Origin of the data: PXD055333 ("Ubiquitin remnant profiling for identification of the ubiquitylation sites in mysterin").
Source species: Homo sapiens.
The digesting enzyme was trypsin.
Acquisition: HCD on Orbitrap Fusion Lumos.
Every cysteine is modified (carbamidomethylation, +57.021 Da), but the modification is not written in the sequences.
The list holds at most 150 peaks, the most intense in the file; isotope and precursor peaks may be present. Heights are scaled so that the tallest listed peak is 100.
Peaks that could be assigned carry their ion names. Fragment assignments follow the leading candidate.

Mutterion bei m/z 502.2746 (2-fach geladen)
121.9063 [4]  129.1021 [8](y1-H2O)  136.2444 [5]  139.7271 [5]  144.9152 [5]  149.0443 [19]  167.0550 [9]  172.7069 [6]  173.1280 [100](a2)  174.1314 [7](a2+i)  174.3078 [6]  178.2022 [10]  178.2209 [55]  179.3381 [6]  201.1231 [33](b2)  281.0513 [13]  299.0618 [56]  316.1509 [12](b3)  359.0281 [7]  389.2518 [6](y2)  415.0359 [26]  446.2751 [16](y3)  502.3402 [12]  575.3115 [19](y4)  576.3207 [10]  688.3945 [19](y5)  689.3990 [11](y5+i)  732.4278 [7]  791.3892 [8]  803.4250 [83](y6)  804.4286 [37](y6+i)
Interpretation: TVDIEGK[+114.0429]K
Certainty: 98%
Modified residues: a diglycine remnant of ubiquitin on K7 | Elemental formula: C42H74N12O16 | Theoretical neutral mass: 1002.5346 Da | Error: +0.1 ppm | Share of listed intensity explained: 57% | Protein: Ras-related protein Rab-13 (RAB13, P51153) | Position in protein: 49-56 | Protein's organism: Homo sapiens | Neutral mass: 1002.535 Da | Stretches of unproven order: T1-V2, K7-K8